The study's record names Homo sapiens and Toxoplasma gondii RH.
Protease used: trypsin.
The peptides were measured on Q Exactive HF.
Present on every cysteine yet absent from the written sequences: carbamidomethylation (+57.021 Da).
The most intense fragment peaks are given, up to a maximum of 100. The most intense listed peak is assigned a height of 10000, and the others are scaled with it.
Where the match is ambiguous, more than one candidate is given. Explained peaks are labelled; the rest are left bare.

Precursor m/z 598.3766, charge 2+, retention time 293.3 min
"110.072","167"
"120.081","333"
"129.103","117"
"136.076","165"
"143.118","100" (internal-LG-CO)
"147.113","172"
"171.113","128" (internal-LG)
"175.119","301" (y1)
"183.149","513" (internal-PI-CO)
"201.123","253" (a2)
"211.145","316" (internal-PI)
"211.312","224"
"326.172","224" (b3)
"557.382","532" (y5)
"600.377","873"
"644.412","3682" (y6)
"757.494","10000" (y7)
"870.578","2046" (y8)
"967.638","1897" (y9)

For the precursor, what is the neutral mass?
By the relation M = (m/z − 1.00728) × 2, M is 1194.739 Da.

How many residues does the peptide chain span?
The peptide has 11 residues.

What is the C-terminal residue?
That is arginine (R).

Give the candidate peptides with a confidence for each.
LDPILSLVLGR
Confidence: 0.99